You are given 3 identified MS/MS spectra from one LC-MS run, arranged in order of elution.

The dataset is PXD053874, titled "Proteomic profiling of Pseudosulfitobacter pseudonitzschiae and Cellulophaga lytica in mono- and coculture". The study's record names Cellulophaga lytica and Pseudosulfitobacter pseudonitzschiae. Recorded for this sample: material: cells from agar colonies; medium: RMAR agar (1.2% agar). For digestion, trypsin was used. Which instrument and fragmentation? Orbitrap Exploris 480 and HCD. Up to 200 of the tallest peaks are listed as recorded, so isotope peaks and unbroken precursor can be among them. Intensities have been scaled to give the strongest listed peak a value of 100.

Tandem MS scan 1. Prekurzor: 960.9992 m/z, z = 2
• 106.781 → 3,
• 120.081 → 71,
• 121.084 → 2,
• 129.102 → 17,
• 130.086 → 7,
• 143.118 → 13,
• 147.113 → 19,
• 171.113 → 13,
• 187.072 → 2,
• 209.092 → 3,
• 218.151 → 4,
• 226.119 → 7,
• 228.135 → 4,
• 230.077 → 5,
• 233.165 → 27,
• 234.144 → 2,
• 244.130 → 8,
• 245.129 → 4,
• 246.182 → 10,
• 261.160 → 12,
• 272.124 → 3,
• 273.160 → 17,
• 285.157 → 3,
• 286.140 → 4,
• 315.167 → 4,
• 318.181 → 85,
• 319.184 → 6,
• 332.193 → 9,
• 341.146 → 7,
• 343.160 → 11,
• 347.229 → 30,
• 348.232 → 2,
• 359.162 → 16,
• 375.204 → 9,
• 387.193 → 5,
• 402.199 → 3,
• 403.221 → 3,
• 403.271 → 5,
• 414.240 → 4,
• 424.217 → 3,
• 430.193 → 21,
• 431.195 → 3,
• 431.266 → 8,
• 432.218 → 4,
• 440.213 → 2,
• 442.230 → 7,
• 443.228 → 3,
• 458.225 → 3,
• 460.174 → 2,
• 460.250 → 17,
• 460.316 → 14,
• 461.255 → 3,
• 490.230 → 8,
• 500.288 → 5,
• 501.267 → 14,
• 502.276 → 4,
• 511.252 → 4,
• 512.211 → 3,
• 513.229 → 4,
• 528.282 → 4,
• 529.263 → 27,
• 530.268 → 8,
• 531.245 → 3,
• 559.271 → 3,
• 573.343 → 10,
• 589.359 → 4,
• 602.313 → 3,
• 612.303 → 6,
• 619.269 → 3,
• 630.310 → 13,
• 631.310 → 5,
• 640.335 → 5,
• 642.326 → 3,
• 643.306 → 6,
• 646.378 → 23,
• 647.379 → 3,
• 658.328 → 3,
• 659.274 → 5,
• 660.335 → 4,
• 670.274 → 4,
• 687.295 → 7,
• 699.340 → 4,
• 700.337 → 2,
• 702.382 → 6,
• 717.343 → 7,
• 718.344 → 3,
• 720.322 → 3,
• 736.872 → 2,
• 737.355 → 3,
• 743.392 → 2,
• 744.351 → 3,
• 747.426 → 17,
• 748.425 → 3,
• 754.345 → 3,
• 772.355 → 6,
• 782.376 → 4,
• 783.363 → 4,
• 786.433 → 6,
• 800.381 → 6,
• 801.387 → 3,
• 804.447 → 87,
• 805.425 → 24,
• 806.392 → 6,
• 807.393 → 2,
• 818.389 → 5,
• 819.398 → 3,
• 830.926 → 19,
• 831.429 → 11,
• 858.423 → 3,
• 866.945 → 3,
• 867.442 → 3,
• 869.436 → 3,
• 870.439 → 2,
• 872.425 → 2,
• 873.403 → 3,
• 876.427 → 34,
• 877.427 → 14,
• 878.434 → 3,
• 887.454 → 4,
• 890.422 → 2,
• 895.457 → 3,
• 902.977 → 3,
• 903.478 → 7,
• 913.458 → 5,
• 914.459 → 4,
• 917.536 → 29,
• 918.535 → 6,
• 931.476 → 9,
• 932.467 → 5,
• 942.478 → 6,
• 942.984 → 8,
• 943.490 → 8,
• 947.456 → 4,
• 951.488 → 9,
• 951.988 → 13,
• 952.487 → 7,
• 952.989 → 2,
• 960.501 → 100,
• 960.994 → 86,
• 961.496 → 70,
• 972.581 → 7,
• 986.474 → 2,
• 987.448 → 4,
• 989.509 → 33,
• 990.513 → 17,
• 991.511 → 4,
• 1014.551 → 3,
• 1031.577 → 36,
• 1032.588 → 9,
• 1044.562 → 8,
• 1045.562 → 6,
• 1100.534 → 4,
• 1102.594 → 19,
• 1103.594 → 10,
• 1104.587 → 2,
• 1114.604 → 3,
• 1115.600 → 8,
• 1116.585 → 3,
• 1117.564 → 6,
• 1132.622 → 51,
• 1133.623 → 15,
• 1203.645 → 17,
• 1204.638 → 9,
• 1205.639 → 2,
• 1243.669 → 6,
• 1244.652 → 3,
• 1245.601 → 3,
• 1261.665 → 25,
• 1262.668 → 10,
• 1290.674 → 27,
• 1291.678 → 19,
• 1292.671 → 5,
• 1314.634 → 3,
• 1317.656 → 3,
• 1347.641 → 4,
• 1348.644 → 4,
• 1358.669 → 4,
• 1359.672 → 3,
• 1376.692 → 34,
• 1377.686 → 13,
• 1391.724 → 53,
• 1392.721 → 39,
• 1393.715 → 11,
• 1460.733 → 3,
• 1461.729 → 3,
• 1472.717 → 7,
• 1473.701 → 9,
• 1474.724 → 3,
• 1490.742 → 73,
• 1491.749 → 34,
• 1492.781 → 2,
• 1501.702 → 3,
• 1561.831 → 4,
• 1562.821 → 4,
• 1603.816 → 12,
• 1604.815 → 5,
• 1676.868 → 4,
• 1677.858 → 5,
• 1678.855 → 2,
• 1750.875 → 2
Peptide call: GIFINDETNLGTGEITVK (0.99)
PTMs: none
Mass error: -0.1 ppm
Bonds covered: 16 of 17
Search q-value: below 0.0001
Protein: Histidine biosynthesis bifunctional protein HisB (hisB, F0RCP1)
Precursor neutral mass: 1919.984 Da
Explained peaks: 120.081 (immonium F) | 121.084 (immonium F M+1) | 129.102 (y(1)-H2O+) | 130.086 (y(1)-NH3+) | 143.118 (a(2)+) | 147.113 (y(1)+) | 171.113 (b(2)+) | 187.072 (int. GE) | 228.135 (int. IN) | 230.077 (int. ND) | 233.165 (int. IF-CO) | 246.182 (y(2)+) | 261.160 (int. IF) | 285.157 (int. NLG) | 318.181 (b(3)+) | 319.184 (b(3)+ M+1) | 343.160 (int. IND) | 347.229 (y(3)+) | 348.232 (y(3)+ M+1) | 375.204 (int. FIN) | 403.271 (a(4)+) | 431.266 (b(4)+) | 458.225 (int. ETNL) | 460.316 (y(4)+) | 490.230 (int. FIND) | 528.282 (b(5)-NH3+) | 589.359 (y(5)+) | 642.326 (b(6)-H2O+) | 643.306 (b(6)-NH3+) | 646.378 (y(6)+) | 647.379 (y(6)+ M+1) | 660.335 (b(6)+) | 736.872 (y(14)-H2O++) | 737.355 (y(14)-NH3++) | 747.426 (y(7)+) | 748.425 (y(7)+ M+1) | 772.355 (b(7)-NH3+) | 786.433 (y(8)-H2O+) | 804.447 (y(8)+) | 866.945 (y(16)-H2O++) | 867.442 (y(16)-NH3++) | 873.403 (b(8)-NH3+) | 890.422 (b(8)+) | 917.536 (y(9)+) | 918.535 (y(9)+ M+1) | 951.988 (parent-H2O++) | 952.487 (parent-H2O++ M+1) | 952.989 (parent-H2O++ M+2) | 987.448 (b(9)-NH3+) | 1014.551 (y(10)-NH3+) | 1031.577 (y(10)+) | 1032.588 (y(10)+ M+1) | 1100.534 (b(10)-NH3+) | 1114.604 (y(11)-H2O+) | 1115.600 (y(11)-NH3+) | 1117.564 (b(10)+) | 1132.622 (y(11)+) | 1133.623 (y(11)+ M+1) | 1261.665 (y(12)+) | 1262.668 (y(12)+ M+1) | 1314.634 (b(13)-H2O+) | 1376.692 (y(13)+) | 1377.686 (y(13)+ M+1) | 1472.717 (y(14)-H2O+) | 1473.701 (y(14)-NH3+) | 1490.742 (y(14)+) | 1491.749 (y(14)+ M+1) | 1603.816 (y(15)+) | 1604.815 (y(15)+ M+1) | 1750.875 (y(16)+)

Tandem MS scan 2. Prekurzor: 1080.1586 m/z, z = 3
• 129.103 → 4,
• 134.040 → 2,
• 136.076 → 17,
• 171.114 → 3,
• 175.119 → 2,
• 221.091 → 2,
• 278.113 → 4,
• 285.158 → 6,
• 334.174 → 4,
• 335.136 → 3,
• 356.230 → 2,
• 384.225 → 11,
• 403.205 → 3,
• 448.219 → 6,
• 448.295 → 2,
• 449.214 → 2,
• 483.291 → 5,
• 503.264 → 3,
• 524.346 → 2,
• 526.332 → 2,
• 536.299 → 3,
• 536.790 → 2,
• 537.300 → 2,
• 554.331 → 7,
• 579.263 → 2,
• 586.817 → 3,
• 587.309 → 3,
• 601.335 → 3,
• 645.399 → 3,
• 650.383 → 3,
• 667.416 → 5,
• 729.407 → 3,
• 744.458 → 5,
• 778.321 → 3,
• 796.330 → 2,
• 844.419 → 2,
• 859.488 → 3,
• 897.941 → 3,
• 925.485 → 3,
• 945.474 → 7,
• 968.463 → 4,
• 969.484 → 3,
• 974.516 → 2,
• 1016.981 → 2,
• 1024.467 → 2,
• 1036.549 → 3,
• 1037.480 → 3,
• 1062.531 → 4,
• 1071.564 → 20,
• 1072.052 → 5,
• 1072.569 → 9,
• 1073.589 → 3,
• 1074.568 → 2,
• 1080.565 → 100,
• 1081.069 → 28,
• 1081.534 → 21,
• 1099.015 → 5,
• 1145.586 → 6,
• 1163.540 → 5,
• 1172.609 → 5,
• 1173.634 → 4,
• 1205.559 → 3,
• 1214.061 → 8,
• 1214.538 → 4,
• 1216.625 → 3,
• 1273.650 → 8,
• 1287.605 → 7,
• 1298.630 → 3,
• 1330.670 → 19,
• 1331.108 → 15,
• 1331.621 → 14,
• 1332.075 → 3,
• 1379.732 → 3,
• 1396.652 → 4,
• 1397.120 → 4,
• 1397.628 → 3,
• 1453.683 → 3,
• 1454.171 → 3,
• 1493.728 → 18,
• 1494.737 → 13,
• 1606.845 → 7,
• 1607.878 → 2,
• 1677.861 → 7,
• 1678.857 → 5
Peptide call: LGYNMSFTEMEAAYSNQETPDDVKEQLK (0.90)
PTMs: none
Mass error: +1.8 ppm
Bonds covered: 11 of 27
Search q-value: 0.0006
Protein: Biopolymer transport protein ExbD/TolR (Celly_1828, F0RC17)
Precursor neutral mass: 3237.454 Da
Explained peaks: 129.103 (y(1)-H2O+) | 136.076 (immonium Y) | 171.114 (b(2)+) | 334.174 (b(3)+) | 335.136 (int. GYN) | 448.219 (b(4)+) | 579.263 (b(5)+) | 586.817 (y(10)++) | 645.399 (y(5)+) | 744.458 (y(6)+) | 796.330 (b(7)-NH3+) | 859.488 (y(7)+) | 968.463 (y(17)++) | 974.516 (y(8)+) | 1024.467 (y(18)-NH3++) | 1071.564 (y(9)+) | 1072.569 (y(9)+ M+1) | 1172.609 (y(10)+)
Likely interfering peptide: GLNVVAIYGGASITDQANQIR [z=2] - 175.119 (y(1)+) | 285.158 (b(3)+) | 384.225 (b(4)+) | 483.291 (b(5)+) | 554.331 (b(6)+) | 667.416 (b(7)+) | 945.474 (y(8)+) | 1145.586 (y(10)+) | 1216.625 (y(11)+) | 1273.650 (y(12)+) | 1330.670 (y(13)+) | 1493.728 (y(14)+) | 1677.861 (y(16)+)

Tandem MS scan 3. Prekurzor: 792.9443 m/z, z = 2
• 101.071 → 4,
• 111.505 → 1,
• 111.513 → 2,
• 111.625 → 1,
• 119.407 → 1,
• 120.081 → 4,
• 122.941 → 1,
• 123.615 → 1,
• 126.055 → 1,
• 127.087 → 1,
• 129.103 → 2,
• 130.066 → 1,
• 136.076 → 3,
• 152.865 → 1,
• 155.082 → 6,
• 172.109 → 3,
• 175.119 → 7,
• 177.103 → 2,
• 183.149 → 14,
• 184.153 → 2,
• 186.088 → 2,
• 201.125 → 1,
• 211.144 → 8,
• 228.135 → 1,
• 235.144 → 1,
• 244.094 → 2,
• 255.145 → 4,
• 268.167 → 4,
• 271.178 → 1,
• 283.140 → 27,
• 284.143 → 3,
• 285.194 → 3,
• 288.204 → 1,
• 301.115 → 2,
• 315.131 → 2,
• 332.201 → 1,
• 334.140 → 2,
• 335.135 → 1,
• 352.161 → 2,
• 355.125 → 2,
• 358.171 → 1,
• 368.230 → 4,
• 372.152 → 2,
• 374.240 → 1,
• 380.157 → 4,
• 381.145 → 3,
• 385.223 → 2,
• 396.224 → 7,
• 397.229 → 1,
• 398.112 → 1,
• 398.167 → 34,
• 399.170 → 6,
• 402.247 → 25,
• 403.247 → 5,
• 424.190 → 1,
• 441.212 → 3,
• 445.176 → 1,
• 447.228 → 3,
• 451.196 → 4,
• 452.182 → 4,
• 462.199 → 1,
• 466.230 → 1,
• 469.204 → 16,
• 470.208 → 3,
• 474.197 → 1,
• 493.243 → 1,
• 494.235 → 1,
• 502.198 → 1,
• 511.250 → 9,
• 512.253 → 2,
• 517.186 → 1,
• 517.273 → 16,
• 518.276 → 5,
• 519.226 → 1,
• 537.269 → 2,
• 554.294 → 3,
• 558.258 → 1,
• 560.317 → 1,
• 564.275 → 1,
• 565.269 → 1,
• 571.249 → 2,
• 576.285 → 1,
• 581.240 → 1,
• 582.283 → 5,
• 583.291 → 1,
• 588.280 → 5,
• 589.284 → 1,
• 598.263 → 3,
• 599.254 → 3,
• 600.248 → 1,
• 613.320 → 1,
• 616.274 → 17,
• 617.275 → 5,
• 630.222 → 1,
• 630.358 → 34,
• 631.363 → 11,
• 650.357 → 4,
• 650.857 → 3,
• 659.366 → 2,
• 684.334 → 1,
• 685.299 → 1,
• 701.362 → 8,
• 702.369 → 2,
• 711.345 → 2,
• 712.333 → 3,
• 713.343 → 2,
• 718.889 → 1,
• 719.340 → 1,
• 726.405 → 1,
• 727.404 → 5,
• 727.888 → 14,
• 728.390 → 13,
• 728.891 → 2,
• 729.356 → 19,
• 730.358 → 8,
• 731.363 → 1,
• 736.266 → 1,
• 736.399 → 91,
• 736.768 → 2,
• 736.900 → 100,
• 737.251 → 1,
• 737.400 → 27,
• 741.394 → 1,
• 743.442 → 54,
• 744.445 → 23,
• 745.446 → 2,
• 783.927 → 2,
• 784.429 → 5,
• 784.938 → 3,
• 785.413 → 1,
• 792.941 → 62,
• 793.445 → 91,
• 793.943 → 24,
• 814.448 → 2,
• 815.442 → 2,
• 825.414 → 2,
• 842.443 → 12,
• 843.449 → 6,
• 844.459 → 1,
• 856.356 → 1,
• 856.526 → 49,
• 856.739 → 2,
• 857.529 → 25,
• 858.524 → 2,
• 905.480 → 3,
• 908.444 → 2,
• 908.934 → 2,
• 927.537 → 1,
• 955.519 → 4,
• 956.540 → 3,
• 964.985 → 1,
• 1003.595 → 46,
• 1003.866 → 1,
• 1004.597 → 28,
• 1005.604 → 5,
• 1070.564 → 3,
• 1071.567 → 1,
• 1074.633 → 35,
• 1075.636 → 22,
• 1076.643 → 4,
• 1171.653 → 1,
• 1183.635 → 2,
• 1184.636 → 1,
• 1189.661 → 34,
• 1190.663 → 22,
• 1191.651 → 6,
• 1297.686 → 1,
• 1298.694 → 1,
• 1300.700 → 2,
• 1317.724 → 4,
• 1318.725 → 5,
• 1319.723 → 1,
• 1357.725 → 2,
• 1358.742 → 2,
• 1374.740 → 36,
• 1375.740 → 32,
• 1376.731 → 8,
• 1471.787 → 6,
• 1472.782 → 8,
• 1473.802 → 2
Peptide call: IPGQDAFIILDNIR (0.99)
PTMs: none
Mass error: +4.4 ppm
Bonds covered: 13 of 13
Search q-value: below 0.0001
Protein: 3-hydroxyacyl-CoA dehydrogenase NAD-binding protein (Celly_2545, F0RIL8)
Precursor neutral mass: 1583.874 Da
Explained peaks: 101.071 (immonium Q) | 120.081 (immonium F) | 127.087 (int. PG-CO) | 155.082 (int. PG) | 175.119 (y(1)+) | 183.149 (a(2)+) | 184.153 (a(2)+ M+1) | 186.088 (int. GQ) | 211.144 (b(2)+) | 228.135 (int. NI) | 244.094 (int. QD) | 268.167 (b(3)+) | 271.178 (y(2)-NH3+) | 283.140 (int. PGQ) | 284.143 (int. PGQ M+1) | 288.204 (y(2)+) | 301.115 (int. GQD) | 315.131 (int. QDA) | 334.140 (int. DAF) | 368.230 (a(4)+) | 372.152 (int. GQDA) | 385.223 (y(3)-NH3+) | 396.224 (b(4)+) | 397.229 (b(4)+ M+1) | 398.167 (int. PGQD) | 399.170 (int. PGQD M+1) | 402.247 (y(3)+) | 403.247 (y(3)+ M+1) | 447.228 (int. DAFI) | 462.199 (int. QDAF) | 469.204 (int. PGQDA) | 470.208 (int. PGQDA M+1) | 493.243 (b(5)-H2O+) | 511.250 (b(5)+) | 512.253 (b(5)+ M+1) | 517.273 (y(4)+) | 518.276 (y(4)+ M+1) | 554.294 (a(6)+) | 564.275 (b(6)-H2O+) | 582.283 (b(6)+) | 583.291 (b(6)+ M+1) | 616.274 (int. PGQDAF) | 617.275 (int. PGQDAF M+1) | 630.358 (y(5)+) | 631.363 (y(5)+ M+1) | 650.357 (y(11)-H2O++) | 650.857 (y(11)-H2O++ M+1) | 659.366 (y(11)++) | 701.362 (a(7)+) | 702.369 (a(7)+ M+1) | 711.345 (b(7)-H2O+) | 712.333 (b(7)-NH3+) | 713.343 (b(7)-NH3+ M+1) | 727.888 (y(13)-NH3++) | 728.390 (y(13)-NH3++ M+1) | 728.891 (y(13)-NH3++ M+2) | 729.356 (b(7)+) | 730.358 (b(7)+ M+1) | 731.363 (b(7)+ M+2) | 736.399 (y(13)++) | 736.900 (y(13)++ M+1) | 737.400 (y(13)++ M+2) | 743.442 (y(6)+) | 744.445 (y(6)+ M+1) | 745.446 (y(6)+ M+2) | 784.429 (parent-NH3++) | 792.941 (parent++) | 793.445 (parent++ M+1) | 793.943 (parent++ M+2) | 814.448 (a(8)+) | 825.414 (b(8)-NH3+) | 842.443 (b(8)+) | 843.449 (b(8)+ M+1) | 844.459 (b(8)+ M+2) | 856.526 (y(7)+) | 857.529 (y(7)+ M+1) | 858.524 (y(7)+ M+2) | 927.537 (a(9)+) | 955.519 (b(9)+) | 1003.595 (y(8)+) | 1004.597 (y(8)+ M+1) | 1005.604 (y(8)+ M+2) | 1074.633 (y(9)+) | 1075.636 (y(9)+ M+1) | 1076.643 (y(9)+ M+2) | 1171.653 (y(10)-H2O+) | 1183.635 (b(11)+) | 1184.636 (b(11)+ M+1) | 1189.661 (y(10)+) | 1190.663 (y(10)+ M+1) | 1297.686 (b(12)+) | 1298.694 (b(12)+ M+1) | 1300.700 (y(11)-NH3+) | 1317.724 (y(11)+) | 1318.725 (y(11)+ M+1) | 1319.723 (y(11)+ M+2) | 1374.740 (y(12)+) | 1375.740 (y(12)+ M+1) | 1376.731 (y(12)+ M+2) | 1471.787 (y(13)+) | 1472.782 (y(13)+ M+1)